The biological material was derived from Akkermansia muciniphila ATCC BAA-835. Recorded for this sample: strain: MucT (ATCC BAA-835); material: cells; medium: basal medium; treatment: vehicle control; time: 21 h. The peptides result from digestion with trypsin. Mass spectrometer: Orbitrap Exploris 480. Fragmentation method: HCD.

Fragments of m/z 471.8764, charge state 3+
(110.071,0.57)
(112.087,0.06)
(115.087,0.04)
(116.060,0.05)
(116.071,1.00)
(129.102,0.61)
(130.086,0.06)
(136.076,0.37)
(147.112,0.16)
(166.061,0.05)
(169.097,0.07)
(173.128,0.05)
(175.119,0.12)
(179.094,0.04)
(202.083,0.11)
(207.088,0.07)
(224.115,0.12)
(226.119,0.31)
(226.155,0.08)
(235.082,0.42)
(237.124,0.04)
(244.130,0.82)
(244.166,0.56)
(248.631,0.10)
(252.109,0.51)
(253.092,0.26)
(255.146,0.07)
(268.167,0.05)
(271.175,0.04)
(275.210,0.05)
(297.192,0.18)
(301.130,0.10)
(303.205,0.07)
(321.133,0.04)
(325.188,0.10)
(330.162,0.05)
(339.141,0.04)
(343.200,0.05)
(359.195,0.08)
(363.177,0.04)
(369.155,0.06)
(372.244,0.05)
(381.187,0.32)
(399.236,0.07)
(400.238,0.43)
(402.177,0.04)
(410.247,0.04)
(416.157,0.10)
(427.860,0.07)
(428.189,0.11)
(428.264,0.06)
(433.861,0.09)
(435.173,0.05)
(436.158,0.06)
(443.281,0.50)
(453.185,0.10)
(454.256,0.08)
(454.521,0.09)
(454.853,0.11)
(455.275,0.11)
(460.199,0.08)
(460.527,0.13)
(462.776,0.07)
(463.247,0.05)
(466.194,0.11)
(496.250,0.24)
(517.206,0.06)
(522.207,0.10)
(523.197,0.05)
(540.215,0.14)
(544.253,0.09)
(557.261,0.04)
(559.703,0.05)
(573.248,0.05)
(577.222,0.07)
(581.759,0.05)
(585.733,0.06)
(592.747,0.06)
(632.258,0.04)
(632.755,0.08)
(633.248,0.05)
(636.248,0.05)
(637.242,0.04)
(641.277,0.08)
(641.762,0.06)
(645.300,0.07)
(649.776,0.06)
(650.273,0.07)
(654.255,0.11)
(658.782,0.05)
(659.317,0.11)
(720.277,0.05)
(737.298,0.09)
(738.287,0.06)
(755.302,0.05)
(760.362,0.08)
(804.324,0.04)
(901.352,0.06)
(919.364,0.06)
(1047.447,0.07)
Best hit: NHSNSNTYHDKP (secure, 99%)
Modifications: none
Theoretical neutral mass: 1412.6069 Da
Error: +0.3 ppm
Bonds covered: 11 of 11
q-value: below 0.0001
Source protein: Ribosomal RNA small subunit methyltransferase A (rsmA, B2UR67)
Species: Akkermansia muciniphila
Marked peaks: 110.07 imm H; 116.07 y1+; 136.08 imm Y; 202.08 SN internal; 224.12 a2+; 226.16 y2-H2O+; 235.08 b2-NH3+; 244.13 DK internal; 244.17 y2+; 248.63 y4++; 252.11 b2+; 253.09 HD internal; 301.13 YH internal; 321.13 b3-H2O+; 330.16 y5++; 339.14 b3+; 359.20 y3+; 369.16 b7-H2O++; 381.19 HDK internal; 402.18 TYH internal; 416.16 YHD internal; 433.86 y11+++; 435.17 b4-H2O+; 436.16 b4-NH3+; 453.19 b4+; 466.19 p-NH3+++; 496.25 y4+; 517.21 TYHD internal; 522.21 b5-H2O+; 523.20 b5-NH3+; 540.22 b5+; 544.25 YHDK internal; 573.25 y10-NH3++; 577.22 b10-NH3++; 581.76 y10++; 585.73 b10++; 636.25 b6-H2O+; 637.24 b6-NH3+; 641.28 b11-NH3++; 649.78 b11++; 650.27 b11++ iso1; 654.26 b6+; 659.32 y5+; 737.30 b7-H2O+; 738.29 b7-NH3+; 755.30 b7+; 760.36 y6+; 901.35 b8-NH3+